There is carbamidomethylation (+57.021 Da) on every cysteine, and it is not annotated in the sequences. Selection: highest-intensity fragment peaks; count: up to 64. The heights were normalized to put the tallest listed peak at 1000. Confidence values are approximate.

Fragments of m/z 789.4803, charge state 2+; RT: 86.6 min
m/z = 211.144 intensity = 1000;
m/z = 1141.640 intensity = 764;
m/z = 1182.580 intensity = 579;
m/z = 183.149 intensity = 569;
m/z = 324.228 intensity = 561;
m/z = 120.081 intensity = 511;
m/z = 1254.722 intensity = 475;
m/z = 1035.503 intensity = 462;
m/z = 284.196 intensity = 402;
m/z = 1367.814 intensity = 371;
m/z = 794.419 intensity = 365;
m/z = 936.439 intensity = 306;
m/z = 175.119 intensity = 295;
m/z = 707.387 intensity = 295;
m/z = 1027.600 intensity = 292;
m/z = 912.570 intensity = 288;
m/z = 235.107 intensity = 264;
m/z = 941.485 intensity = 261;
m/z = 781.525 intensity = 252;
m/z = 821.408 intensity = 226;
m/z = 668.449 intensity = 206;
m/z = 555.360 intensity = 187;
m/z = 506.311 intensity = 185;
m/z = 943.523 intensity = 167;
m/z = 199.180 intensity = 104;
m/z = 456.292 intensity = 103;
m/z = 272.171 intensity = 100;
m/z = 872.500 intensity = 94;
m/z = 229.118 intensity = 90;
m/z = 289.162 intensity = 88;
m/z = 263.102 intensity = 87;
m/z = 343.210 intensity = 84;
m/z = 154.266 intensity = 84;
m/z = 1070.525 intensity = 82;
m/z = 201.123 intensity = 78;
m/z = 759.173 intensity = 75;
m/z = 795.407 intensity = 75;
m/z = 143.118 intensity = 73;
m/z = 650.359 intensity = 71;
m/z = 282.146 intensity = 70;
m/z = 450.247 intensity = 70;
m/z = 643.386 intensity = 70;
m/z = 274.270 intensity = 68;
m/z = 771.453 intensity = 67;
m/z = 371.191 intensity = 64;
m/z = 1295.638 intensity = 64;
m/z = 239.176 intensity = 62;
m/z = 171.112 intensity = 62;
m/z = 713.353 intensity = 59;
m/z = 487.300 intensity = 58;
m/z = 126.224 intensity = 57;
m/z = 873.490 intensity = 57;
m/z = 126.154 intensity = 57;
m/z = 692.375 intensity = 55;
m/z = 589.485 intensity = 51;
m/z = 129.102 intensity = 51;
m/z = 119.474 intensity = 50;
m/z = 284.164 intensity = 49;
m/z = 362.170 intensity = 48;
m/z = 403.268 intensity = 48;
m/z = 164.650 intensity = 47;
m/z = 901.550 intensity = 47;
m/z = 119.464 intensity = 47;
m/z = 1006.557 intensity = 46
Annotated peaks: 175.119 is y1 +R | 272.171 is y2 +P | 343.210 is y3 +A | 456.292 is y4 +L | 555.360 is y5 +V | 668.449 is y6 +L | 781.525 is y7 +L | 912.570 is y8 +M | 1027.600 is y9 +D | 1141.640 is y10 +N | 1254.722 is y11 +L | 1367.814 is y12 +L | 211.144 is b2 +PL | 324.228 is b3 +L | 1006.557 is b9-NH3 | 183.149 is a2 | 284.196 is int VLA
Call: PLLLNDMLLVLAPR, probability 99%
Modified residues: none
Formula: C73H128N18O18S
Calculated monoisotopic mass: 1576.9375 Da
Error: +5.4 ppm
Bond coverage: 12 of 13
Protein match: Clathrin heavy chain (Chc, P29742)
Protein's organism: Drosophila melanogaster
Measured neutral mass: 1576.946 Da
Stretches of unproven order: P1-L2

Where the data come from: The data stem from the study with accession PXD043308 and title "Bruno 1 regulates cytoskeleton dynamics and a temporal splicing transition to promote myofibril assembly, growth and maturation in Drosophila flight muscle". Organism(s): Drosophila melanogaster. Sample details: material: flight muscle. Proteins were subjected to digestion with trypsin. Recorded with HCD fragmentation (instrument: Q Exactive HF).